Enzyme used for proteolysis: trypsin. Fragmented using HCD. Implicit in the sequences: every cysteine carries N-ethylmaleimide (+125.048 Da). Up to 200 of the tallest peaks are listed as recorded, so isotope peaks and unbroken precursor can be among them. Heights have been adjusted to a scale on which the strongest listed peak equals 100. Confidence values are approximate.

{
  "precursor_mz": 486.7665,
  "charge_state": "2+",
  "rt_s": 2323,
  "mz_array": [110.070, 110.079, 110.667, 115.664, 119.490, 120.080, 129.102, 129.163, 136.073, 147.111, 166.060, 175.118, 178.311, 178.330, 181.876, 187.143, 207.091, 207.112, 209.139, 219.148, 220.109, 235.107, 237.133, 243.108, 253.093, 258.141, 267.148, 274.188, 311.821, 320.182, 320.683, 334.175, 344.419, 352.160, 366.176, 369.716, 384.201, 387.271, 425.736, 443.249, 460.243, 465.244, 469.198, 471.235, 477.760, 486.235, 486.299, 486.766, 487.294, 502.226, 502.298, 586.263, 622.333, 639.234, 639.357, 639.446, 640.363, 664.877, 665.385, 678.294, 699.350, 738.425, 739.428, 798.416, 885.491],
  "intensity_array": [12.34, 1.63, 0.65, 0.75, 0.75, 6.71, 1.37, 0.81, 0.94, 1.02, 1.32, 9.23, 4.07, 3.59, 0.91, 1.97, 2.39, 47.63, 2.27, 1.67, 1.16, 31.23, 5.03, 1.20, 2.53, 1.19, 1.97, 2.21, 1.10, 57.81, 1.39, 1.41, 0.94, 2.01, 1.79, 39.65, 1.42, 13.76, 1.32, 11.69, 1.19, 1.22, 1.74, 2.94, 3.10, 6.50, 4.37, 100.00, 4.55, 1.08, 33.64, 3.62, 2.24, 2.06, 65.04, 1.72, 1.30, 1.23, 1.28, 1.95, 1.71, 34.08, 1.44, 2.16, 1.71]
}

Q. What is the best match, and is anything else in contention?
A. {"SFVHDIVR": 0.99}

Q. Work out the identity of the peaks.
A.
110.070,Imm-H
120.080,Imm-F
175.118,y1
207.112,a2
209.139,internal VH-CO
235.107,b2
237.133,internal VH
253.093,internal HD
274.188,y2
320.182,y5 2+
320.683,y5 2+ iso1
334.175,b3
352.160,internal VHD
366.176,internal HDI
369.716,y6 2+
384.201,internal FVH
387.271,y3
443.249,y7 2+
465.244,internal VHDI
471.235,b4
477.760,prec-H2O 2+
486.766,prec 2+
502.298,y4
586.263,b5
622.333,y5-NH3
639.357,y5
640.363,y5 iso1
699.350,b6
738.425,y6
739.428,y6 iso1
798.416,b7
885.491,y7

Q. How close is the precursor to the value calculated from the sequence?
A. The mass error is -0.4 ppm, as the calculated m/z is 486.7667.

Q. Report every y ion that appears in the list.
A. y1, y2, y3, y4, y5, y6 and y7.

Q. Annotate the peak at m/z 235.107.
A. m/z 235.107 is due to b2, that is, the first 2 residues (SF), charge 1+.